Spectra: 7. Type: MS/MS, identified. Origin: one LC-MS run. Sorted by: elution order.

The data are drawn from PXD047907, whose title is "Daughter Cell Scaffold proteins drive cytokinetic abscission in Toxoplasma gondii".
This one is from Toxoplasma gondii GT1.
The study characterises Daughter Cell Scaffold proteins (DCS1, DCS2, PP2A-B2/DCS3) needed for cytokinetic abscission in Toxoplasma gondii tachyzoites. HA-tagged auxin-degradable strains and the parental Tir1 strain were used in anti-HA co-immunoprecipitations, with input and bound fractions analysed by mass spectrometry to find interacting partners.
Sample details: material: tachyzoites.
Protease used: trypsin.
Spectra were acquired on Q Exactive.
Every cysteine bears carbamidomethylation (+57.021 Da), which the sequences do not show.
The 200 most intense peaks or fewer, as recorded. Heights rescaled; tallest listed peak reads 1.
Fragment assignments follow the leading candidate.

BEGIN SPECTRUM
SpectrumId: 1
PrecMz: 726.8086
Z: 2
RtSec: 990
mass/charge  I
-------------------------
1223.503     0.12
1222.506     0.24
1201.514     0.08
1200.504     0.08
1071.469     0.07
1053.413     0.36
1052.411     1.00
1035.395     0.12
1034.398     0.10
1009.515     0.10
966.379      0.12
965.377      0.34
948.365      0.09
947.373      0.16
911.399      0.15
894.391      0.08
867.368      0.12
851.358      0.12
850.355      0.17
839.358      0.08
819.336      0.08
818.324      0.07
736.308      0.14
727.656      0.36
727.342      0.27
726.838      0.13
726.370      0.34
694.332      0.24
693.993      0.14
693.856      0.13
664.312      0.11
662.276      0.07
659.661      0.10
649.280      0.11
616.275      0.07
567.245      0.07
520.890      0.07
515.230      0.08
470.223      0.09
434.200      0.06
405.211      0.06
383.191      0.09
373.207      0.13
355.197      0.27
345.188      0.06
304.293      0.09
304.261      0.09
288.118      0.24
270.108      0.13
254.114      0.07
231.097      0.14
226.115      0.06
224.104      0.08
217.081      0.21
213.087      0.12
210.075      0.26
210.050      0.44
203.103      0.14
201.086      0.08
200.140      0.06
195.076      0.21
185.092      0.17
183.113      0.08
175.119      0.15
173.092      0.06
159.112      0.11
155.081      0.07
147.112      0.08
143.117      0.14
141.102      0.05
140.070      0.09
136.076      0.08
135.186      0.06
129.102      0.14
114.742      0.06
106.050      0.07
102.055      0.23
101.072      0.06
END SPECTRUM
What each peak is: 102.055 -> a1 | 106.050 -> y1 | 203.103 -> a2 | 213.087 -> b2-H2O | 217.081 -> y2-H2O | 231.097 -> b2 | 270.108 -> b3-H2O | 288.118 -> b3 | 383.191 -> b4-H2O | 470.223 -> b5-H2O | 649.280 -> y5 | 662.276 -> y12++ | 736.308 -> y6 | 850.355 -> y7 | 851.358 -> y7 iso1 | 947.373 -> y8-H2O | 948.365 -> y8-NH3 | 965.377 -> y8 | 966.379 -> y8 iso1 | 1034.398 -> y9-H2O | 1035.395 -> y9-NH3 | 1052.411 -> y9 | 1053.413 -> y9 iso1 | 1071.469 -> b10-H2O | 1200.504 -> b11-H2O | 1201.514 -> b11-H2O iso1 | 1222.506 -> y11 | 1223.503 -> y11 iso1
Candidates, best first:
#1 ETGLSDNSREEES (prob. 99%)
Calculated mass: 1451.6012 Da | Mass error: +1.0 ppm | Backbone bonds with an ion: 9 of 12 | Precursor neutral mass: 1451.603 Da

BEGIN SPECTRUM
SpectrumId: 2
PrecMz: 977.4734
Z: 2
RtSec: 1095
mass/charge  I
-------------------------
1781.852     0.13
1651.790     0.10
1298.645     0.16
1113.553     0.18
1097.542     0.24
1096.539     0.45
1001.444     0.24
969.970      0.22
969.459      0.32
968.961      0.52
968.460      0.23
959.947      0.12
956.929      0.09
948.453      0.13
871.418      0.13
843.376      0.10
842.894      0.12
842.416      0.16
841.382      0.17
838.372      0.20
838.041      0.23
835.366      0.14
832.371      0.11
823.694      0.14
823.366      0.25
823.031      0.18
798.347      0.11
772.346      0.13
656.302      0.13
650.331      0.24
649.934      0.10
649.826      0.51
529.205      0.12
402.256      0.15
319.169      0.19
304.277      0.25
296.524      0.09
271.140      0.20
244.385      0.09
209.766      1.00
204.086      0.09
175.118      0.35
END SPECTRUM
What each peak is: 175.118 -> y1 | 271.140 -> b3 | 402.256 -> y3 | 649.826 -> y11++ | 650.331 -> y11++ iso1 | 656.302 -> b7 | 772.346 -> y6-NH3 | 823.366 -> b9-H2O | 841.382 -> b9 | 842.416 -> y15++ | 871.418 -> y7-NH3 | 968.460 -> p-H2O++ | 968.961 -> p-NH3++ | 969.459 -> p-NH3++ iso1 | 1096.539 -> y9-NH3 | 1097.542 -> y9-NH3 iso1 | 1113.553 -> y9 | 1298.645 -> y11
Candidates, best first:
#1 AAQAQGEGQPQVEEEARR (prob. 90%)
Calculated mass: 1952.9300 Da | Mass error: +1.1 ppm | Backbone bonds with an ion: 5 of 17 | Precursor neutral mass: 1952.932 Da

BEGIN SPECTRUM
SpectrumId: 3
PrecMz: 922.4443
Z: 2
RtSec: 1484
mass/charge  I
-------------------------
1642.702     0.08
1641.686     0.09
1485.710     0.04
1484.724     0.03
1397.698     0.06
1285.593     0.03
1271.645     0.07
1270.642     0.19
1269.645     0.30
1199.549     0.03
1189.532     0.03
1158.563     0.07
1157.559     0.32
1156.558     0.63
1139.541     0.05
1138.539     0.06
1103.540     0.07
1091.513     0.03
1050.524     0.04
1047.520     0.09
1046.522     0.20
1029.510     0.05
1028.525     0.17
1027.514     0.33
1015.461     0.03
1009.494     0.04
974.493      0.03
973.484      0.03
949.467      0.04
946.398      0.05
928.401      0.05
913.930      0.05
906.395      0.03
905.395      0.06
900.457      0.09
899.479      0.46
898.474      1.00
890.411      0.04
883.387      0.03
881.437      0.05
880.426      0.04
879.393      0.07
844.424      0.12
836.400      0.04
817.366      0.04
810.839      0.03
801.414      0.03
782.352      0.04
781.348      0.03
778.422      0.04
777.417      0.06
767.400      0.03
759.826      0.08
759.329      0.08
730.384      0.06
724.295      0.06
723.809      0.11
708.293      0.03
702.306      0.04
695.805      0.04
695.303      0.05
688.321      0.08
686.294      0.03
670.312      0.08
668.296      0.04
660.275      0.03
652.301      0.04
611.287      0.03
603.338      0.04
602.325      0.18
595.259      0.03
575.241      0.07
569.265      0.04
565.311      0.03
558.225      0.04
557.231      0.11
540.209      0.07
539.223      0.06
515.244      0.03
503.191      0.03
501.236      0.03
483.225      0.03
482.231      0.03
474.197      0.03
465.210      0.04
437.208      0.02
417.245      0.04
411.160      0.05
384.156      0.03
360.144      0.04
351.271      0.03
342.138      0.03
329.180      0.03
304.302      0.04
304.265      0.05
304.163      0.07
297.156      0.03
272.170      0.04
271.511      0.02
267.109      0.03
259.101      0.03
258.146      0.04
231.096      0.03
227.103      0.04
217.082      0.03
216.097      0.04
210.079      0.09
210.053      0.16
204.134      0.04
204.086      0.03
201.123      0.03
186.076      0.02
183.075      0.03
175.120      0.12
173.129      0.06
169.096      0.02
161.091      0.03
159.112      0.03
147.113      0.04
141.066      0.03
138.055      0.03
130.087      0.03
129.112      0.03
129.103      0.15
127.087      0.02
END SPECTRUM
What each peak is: 129.112 -> imm(R) | 161.091 -> a2 | 169.096 -> internal-PA | 175.120 -> y1 | 216.097 -> internal-SQ | 227.103 -> internal-EP | 259.101 -> internal-SGGG | 297.156 -> internal-PAQ | 304.163 -> y2 | 329.180 -> internal-SQI | 342.138 -> b5-H2O | 417.245 -> y3 | 557.231 -> b7-H2O | 575.241 -> b7 | 602.325 -> y5 | 670.312 -> b8-H2O | 688.321 -> b8 | 730.384 -> y6 | 801.414 -> y7 | 817.366 -> b9 | 881.437 -> y8-NH3 | 898.474 -> y8 | 899.479 -> y8 iso1 | 913.930 -> p-NH3++ | 928.401 -> b10-H2O | 1009.494 -> y9-H2O | 1027.514 -> y9 | 1028.525 -> y9 iso1 | 1138.539 -> y10-H2O | 1139.541 -> y10-H2O iso1 | 1156.558 -> y10 | 1157.559 -> y10 iso1 | 1158.563 -> y10 iso2 | 1269.645 -> y11 | 1270.642 -> y11 iso1 | 1271.645 -> y11 iso2 | 1397.698 -> y12 | 1484.724 -> y13
Candidates, best first:
#1 TSGGGSQIEEPAQGQIER (prob. 99%)
Calculated mass: 1842.8708 Da | Mass error: +1.8 ppm | Backbone bonds with an ion: 12 of 17 | Precursor neutral mass: 1842.874 Da

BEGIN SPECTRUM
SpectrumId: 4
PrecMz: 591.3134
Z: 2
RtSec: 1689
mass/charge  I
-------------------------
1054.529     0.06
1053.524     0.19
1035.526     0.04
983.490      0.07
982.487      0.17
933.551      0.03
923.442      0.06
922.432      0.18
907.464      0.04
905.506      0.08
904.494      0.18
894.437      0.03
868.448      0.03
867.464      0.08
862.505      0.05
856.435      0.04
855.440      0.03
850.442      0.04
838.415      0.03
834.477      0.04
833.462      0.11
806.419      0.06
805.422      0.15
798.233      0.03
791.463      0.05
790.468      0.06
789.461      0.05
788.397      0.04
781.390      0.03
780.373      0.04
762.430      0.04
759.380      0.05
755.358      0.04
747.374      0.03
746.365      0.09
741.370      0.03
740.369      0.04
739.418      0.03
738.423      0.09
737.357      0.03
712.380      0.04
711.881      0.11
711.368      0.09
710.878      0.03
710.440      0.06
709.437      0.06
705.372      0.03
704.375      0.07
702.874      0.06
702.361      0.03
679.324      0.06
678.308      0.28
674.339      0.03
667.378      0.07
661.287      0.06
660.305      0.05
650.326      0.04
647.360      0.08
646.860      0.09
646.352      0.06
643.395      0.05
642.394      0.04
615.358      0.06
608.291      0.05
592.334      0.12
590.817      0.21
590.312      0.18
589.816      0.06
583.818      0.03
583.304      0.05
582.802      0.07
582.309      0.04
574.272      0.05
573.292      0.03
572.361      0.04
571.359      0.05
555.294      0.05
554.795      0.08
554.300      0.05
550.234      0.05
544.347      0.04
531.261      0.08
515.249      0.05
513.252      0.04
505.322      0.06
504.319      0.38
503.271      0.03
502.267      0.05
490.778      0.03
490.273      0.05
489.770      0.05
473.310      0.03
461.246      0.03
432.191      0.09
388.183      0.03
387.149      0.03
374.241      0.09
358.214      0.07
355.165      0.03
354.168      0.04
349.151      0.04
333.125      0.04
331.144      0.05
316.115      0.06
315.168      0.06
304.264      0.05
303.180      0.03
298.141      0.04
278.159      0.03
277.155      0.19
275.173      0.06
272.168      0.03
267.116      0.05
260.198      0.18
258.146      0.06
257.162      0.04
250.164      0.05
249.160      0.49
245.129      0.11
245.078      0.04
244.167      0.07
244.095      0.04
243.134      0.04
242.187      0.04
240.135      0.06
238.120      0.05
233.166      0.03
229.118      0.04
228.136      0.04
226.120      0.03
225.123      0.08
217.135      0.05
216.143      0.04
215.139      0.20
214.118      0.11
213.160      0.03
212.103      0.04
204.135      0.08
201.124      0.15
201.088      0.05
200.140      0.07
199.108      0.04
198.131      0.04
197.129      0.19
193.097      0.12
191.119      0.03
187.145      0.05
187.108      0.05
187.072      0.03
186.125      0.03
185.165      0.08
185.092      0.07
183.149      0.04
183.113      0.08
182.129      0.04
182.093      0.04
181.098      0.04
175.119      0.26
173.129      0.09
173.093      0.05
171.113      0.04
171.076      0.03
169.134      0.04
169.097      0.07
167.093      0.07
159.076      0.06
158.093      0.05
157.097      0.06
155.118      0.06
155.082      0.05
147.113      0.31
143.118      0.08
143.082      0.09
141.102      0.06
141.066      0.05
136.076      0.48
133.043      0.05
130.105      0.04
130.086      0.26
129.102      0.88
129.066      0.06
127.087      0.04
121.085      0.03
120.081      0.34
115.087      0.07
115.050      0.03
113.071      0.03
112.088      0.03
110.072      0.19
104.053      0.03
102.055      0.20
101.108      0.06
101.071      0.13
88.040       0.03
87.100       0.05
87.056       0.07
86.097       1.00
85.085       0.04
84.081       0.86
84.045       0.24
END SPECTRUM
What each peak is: 84.045 -> imm(E-H2O) | 84.081 -> imm(K-NH3) | 85.085 -> imm(K-NH3) iso1 | 86.097 -> imm(L/I) | 87.100 -> imm(L/I) iso1 | 88.040 -> imm(D) | 101.108 -> a1 | 102.055 -> imm(E) | 120.081 -> imm(F) | 121.085 -> imm(F) iso1 | 129.102 -> y1-H2O | 130.086 -> y1-NH3 | 130.105 -> y1-H2O iso1 | 136.076 -> imm(Y) | 147.113 -> y1 | 182.129 -> b2-H2O | 183.113 -> b2-NH3 | 200.140 -> b2 | 242.187 -> y2-H2O | 260.198 -> y2 | 298.141 -> b3-NH3 | 315.168 -> b3 | 316.115 -> internal-ADE | 331.144 -> b6-NH3++ | 358.214 -> internal-PFL | 387.149 -> internal-ADEA | 388.183 -> b7++ | 504.319 -> y4 | 505.322 -> y4 iso1 | 515.249 -> b5 | 582.309 -> p-H2O++ | 582.802 -> p-NH3++ | 583.304 -> p-NH3++ iso1 | 660.305 -> b6-H2O | 661.287 -> b6-NH3 | 667.378 -> y5 | 678.308 -> b6 | 738.423 -> y6 | 850.442 -> y7-NH3 | 867.464 -> y7 | 894.437 -> a8 | 922.432 -> b8 | 923.442 -> b8 iso1 | 982.487 -> y8 | 983.490 -> y8 iso1 | 1035.526 -> b9 | 1053.524 -> y9 | 1054.529 -> y9 iso1
Candidates, best first:
#1 KADEAYPFLK (prob. 99%)
Calculated mass: 1180.6128 Da | Mass error: -0.5 ppm | Backbone bonds with an ion: 9 of 9 | Precursor neutral mass: 1180.612 Da

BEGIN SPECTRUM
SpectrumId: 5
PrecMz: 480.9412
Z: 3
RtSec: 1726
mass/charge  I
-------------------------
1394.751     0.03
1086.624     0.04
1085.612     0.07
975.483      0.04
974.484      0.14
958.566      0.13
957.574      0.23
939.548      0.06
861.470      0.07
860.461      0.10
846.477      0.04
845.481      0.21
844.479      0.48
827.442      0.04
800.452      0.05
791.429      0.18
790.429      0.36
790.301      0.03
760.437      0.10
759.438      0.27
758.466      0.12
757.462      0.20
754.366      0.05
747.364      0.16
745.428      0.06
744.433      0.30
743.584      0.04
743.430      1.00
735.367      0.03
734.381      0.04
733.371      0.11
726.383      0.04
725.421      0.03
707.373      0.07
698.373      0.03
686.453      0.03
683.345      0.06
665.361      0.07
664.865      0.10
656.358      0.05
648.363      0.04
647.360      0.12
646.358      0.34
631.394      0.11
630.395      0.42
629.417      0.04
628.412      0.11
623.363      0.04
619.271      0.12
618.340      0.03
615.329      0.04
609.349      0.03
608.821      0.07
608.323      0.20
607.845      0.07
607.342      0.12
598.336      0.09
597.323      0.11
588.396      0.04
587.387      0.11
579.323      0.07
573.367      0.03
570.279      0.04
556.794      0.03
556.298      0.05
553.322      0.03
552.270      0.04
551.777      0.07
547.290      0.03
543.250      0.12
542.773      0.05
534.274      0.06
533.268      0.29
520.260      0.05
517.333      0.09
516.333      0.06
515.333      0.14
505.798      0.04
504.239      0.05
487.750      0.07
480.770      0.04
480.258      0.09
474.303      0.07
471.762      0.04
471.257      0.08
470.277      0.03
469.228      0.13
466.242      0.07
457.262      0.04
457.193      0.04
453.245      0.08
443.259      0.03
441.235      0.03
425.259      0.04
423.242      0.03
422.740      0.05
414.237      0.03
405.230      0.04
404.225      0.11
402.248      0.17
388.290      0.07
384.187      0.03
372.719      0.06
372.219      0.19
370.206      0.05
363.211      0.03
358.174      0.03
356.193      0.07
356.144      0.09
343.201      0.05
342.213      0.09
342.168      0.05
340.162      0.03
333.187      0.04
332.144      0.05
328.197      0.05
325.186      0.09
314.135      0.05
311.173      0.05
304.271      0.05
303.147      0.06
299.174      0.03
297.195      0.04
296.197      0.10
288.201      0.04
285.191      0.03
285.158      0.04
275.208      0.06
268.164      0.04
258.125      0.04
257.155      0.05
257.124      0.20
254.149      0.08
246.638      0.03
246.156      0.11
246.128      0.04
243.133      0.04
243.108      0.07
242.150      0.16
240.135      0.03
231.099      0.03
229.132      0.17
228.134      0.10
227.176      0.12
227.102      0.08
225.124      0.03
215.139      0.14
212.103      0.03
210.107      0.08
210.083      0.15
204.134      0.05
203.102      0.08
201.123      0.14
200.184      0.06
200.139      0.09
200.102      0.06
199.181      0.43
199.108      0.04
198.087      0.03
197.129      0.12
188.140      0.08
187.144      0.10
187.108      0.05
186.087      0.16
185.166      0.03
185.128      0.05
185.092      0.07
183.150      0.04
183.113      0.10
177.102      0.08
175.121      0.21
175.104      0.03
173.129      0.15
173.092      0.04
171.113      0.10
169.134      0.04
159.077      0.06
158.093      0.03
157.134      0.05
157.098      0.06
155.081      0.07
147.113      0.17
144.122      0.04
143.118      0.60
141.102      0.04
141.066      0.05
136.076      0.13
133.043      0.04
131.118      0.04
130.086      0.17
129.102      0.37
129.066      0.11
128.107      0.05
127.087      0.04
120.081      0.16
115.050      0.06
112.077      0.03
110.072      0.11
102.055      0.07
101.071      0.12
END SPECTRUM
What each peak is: 102.055 -> imm(E) | 115.050 -> b2 | 129.102 -> y1-H2O | 130.086 -> y1-NH3 | 147.113 -> y1 | 186.087 -> internal-GAG | 200.102 -> internal-AGA | 200.139 -> a3 | 228.134 -> b3 | 242.150 -> internal-LGA | 257.124 -> internal-GAGA | 258.125 -> internal-GAGA iso1 | 275.208 -> y2 | 285.158 -> b4 | 328.197 -> a5 | 356.144 -> internal-PEE | 356.193 -> b5 | 363.211 -> y6-H2O++ | 372.219 -> y6++ | 372.719 -> y6++ iso1 | 388.290 -> y3 | 405.230 -> y12+++ | 422.740 -> y7++ | 423.242 -> y7++ iso1 | 441.235 -> internal-LTPE | 457.193 -> internal-TPEE | 466.242 -> b7-H2O | 469.228 -> internal-PEEL | 470.277 -> y8-H2O++ | 505.798 -> y9-H2O++ | 517.333 -> y4 | 579.323 -> b8-H2O | 597.323 -> internal-PEELK | 598.336 -> y12-H2O++ | 607.342 -> y12++ | 607.845 -> y12++ iso1 | 725.421 -> y6-H2O | 743.430 -> y6 | 744.433 -> y6 iso1 | 827.442 -> y7-NH3 | 844.479 -> y7 | 845.481 -> y7 iso1 | 846.477 -> y7 iso2 | 939.548 -> y8-H2O | 1085.612 -> y10 | 1086.624 -> y10 iso1
Candidates, best first:
#1 GGLGAGALTPEELKK (prob. 99%)
Calculated mass: 1439.7984 Da | Mass error: +2.3 ppm | Backbone bonds with an ion: 10 of 14 | Precursor neutral mass: 1439.802 Da

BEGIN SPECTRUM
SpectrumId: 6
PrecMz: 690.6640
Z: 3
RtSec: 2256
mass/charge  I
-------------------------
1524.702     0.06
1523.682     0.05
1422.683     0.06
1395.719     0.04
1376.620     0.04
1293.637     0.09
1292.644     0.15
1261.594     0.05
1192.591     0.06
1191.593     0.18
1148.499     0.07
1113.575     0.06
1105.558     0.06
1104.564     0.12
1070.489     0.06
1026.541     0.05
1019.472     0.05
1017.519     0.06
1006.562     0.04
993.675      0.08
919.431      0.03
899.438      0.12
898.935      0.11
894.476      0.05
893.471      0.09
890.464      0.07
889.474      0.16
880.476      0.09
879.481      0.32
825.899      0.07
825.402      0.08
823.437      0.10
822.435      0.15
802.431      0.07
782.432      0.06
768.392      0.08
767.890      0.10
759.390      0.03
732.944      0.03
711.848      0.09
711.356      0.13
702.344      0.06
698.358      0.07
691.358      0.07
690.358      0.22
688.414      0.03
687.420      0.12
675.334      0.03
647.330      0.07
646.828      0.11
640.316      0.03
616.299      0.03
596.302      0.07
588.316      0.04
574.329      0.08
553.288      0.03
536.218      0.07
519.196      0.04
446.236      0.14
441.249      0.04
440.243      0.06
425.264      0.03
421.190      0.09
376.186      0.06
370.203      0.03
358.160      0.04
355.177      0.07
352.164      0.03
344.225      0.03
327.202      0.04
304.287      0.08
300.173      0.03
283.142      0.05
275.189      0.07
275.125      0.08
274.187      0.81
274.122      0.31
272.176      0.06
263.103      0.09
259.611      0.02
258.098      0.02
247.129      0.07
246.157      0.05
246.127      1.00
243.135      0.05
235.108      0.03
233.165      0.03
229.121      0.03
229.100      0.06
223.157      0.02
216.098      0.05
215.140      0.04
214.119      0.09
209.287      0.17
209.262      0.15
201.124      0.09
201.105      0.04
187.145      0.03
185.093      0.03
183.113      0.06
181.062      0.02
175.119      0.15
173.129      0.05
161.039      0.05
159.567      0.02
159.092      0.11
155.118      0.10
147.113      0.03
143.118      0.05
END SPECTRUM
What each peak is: 175.119 -> y1 | 215.140 -> internal-IE-CO | 216.098 -> internal-SQ | 235.108 -> internal-FD-CO | 243.135 -> internal-IE | 246.127 -> a2 | 247.129 -> a2 iso1 | 263.103 -> internal-FD | 274.122 -> b2 | 274.187 -> y2 | 275.125 -> b2 iso1 | 275.189 -> y2 iso1 | 358.160 -> internal-DIE | 376.186 -> internal-LFD | 421.190 -> b3 | 446.236 -> y4 | 536.218 -> b4 | 574.329 -> y5 | 596.302 -> y11++ | 646.828 -> y12++ | 647.330 -> y12++ iso1 | 687.420 -> y6 | 702.344 -> y13-H2O++ | 767.890 -> y14++ | 768.392 -> y14++ iso1 | 825.402 -> y15++ | 825.899 -> y15++ iso1 | 889.474 -> y8 | 898.935 -> y16++ | 899.438 -> y16++ iso1 | 1104.564 -> y10 | 1105.558 -> y10 iso1 | 1191.593 -> y11 | 1192.591 -> y11 iso1 | 1292.644 -> y12 | 1293.637 -> y12 iso1
Candidates, best first:
#1 CLFDIETSSQSDLKGDVR (prob. 99%)
Calculated mass: 2068.9735 Da | Mass error: -1.6 ppm | Backbone bonds with an ion: 12 of 17 | Precursor neutral mass: 2068.970 Da

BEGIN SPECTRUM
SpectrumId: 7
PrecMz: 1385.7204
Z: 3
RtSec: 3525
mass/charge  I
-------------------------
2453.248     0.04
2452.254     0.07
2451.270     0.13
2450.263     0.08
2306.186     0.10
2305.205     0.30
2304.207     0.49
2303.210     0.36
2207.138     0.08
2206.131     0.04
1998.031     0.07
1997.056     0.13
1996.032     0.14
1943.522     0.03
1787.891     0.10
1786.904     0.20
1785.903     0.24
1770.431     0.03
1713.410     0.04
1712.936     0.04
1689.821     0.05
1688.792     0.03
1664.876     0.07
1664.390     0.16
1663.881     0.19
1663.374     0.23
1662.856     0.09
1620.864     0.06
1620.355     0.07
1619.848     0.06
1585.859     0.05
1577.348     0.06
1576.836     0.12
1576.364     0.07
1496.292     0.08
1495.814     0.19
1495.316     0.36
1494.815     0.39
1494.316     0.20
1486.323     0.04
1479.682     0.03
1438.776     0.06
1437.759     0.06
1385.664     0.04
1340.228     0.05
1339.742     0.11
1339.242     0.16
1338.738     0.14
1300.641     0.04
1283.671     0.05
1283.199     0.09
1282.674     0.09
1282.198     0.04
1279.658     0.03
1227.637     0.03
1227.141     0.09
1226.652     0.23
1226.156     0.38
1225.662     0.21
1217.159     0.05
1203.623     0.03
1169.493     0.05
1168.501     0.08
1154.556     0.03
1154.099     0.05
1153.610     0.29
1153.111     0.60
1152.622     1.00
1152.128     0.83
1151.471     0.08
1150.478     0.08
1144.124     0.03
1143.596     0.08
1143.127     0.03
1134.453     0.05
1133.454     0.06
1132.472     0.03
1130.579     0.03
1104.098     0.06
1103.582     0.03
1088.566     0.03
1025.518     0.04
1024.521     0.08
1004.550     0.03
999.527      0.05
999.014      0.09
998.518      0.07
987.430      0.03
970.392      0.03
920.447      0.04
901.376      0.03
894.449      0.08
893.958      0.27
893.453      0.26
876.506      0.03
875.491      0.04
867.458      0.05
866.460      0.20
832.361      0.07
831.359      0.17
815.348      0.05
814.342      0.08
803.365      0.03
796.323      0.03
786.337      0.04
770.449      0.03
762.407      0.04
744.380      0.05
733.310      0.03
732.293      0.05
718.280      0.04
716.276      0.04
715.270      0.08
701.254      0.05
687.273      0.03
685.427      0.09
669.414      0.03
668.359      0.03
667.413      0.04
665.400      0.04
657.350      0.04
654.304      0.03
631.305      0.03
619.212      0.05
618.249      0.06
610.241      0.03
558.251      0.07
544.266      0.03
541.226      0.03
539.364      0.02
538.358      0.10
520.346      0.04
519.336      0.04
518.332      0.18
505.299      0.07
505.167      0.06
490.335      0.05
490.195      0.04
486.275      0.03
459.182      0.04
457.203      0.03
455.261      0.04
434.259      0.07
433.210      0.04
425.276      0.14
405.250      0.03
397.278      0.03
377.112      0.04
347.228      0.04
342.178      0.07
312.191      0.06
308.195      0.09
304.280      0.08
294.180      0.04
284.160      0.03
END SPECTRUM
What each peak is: 294.180 -> internal-PTI-H2O | 308.195 -> internal-PPL | 312.191 -> internal-PTI | 342.178 -> internal-QNV | 347.228 -> y3 | 377.112 -> internal-CTD | 405.250 -> internal-PPLP | 425.276 -> internal-PTIL | 433.210 -> internal-PTYA | 434.259 -> y4 | 455.261 -> internal-IFPP | 457.203 -> internal-DQNV | 459.182 -> internal-TDQN | 490.195 -> b4 | 505.167 -> internal-CTDQ | 505.299 -> y5 | 518.332 -> internal-PPLPL | 519.336 -> internal-PPLPL iso1 | 538.358 -> internal-PTILI | 539.364 -> internal-PTILI iso1 | 618.249 -> b5 | 668.359 -> y6 | 685.427 -> internal-PTILIF | 715.270 -> b6-NH3 | 716.276 -> b6-NH3 iso1 | 732.293 -> b6 | 803.365 -> a7 | 814.342 -> b7-NH3 | 815.348 -> b7-NH3 iso1 | 831.359 -> b7 | 832.361 -> b7 iso1 | 866.460 -> y8 | 867.458 -> y8 iso1 | 893.453 -> y16++ | 893.958 -> y16++ iso1 | 901.376 -> b8-NH3 | 987.430 -> b9-H2O | 998.518 -> y18++ | 999.014 -> y18++ iso1 | 1024.521 -> y10 | 1025.518 -> y10 iso1 | 1103.582 -> y20++ | 1143.127 -> y21-H2O++ | 1143.596 -> y21-NH3++ | 1150.478 -> b10-H2O | 1152.128 -> y21++ | 1152.622 -> y21++ iso1 | 1168.501 -> b10 | 1217.159 -> y22-NH3++ | 1225.662 -> y22++ | 1226.156 -> y22++ iso1 | 1226.652 -> y22++ iso2 | 1282.198 -> y23++ | 1300.641 -> y12 | 1338.738 -> y24++ | 1339.242 -> y24++ iso1 | 1339.742 -> y24++ iso2 | 1479.682 -> b13 | 1494.316 -> y27++ | 1494.815 -> y27++ iso1 | 1495.316 -> y27++ iso2 | 1495.814 -> y27++ iso3 | 1662.856 -> y30++ | 1688.792 -> b15-NH3 | 1785.903 -> y16 | 1786.904 -> y16 iso1 | 1996.032 -> y18 | 2206.131 -> y20 | 2207.138 -> y20 iso1 | 2303.210 -> y21 | 2304.207 -> y21 iso1 | 2305.205 -> y21 iso2 | 2450.263 -> y22 | 2451.270 -> y22 iso1 | 2452.254 -> y22 iso2 | 2453.248 -> y22 iso3
Candidates, best first:
#1 LCTDQNVSSYPTILIFPPLPLPPYKFEGTPTYASLSK (prob. 99%)
Calculated mass: 4154.1326 Da | Mass error: +1.6 ppm | Backbone bonds with an ion: 19 of 36 | Precursor neutral mass: 4154.139 Da